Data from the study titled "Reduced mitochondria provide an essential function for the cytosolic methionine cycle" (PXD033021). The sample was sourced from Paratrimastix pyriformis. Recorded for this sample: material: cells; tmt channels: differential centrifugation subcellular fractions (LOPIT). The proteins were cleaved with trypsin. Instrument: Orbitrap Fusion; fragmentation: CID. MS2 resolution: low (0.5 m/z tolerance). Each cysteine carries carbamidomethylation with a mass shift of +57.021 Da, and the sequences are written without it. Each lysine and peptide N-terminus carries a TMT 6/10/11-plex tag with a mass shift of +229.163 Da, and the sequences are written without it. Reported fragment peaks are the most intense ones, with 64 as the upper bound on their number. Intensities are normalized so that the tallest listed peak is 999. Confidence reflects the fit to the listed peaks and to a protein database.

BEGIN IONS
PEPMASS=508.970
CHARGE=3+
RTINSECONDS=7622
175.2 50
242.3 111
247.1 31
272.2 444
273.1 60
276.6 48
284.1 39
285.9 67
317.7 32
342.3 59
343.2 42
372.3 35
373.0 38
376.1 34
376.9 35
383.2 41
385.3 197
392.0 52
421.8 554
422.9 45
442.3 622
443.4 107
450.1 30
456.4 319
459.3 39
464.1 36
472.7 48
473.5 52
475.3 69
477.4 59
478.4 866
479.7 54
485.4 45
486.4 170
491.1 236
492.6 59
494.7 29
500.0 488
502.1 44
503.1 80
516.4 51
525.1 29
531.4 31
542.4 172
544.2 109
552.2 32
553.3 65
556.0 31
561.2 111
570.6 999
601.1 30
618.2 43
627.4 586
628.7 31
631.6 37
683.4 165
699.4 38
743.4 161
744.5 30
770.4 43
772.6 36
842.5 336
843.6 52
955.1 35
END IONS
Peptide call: ALAEEVLQGLPR
Probability: 0.99
Modified residues: only the fixed ones | Matched intensity: 66% | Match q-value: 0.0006 | From protein: Proteasome-associated protein ECM29 (PAPYR_4887, A0ABQ8UJV9)
Annotation: 175.2 y1, 272.2 y2, 342.3 y6^2+, 385.3 y3, 421.8 b6^2+, 442.3 y4, 443.4 y4 isotope, 456.4 y8^2+, 478.4 b7^2+, 485.4 b3, 542.4 b8^2+, 570.6 y5 or b9^2+, 627.4 b10^2+, 683.4 y6, 743.4 b5, 744.5 b5 isotope, 842.5 b6, 843.6 b6 isotope